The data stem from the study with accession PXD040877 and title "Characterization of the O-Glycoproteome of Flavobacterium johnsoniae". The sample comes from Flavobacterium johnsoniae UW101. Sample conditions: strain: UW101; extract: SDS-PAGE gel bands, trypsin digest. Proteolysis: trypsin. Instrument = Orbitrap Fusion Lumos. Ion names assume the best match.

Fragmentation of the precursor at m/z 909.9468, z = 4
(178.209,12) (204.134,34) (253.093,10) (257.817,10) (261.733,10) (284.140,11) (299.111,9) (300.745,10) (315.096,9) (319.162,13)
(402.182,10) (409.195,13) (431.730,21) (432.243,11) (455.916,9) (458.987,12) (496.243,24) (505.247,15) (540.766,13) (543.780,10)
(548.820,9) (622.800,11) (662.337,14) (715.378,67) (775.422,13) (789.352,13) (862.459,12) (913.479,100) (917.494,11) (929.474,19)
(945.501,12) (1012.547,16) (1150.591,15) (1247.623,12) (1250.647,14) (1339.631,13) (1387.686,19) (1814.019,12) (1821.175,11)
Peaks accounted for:
204.134	y2 +GK
319.162	y3 +D
432.243	y4 +L
715.378	y6 +PW
913.479	y8 +PT
1012.547	y9 +V
1250.647	y11 +TH
253.093	b2 +HD
409.195	b3 +R
662.337	b6 +PGV
775.422	b7 +L
862.459	b8 +S
431.730	b8 2+
505.247	b9 2+ +M(ox)
540.766	b10 2+ +A
496.243	b9-H2O 2+
284.140	PW internal
Candidate sequences:
- HDRPGVLSM(ox)ANSGPGTNGSQFFITHVPTPWLDGK (prob. 90%)
Chemical formula: C161H242N46O49S
Calculated mass: 3635.7579 Da
Precursor error: +0.0 ppm
Share of listed intensity explained: 61%
Backbone bonds with an ion: 14 of 33
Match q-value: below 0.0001
Species: Flavobacterium johnsoniae
Order not fixed by the main ion series: H1-D2, P4-V6, N11-I23, T24-H25, P27-T28, P29-W30, G33-K34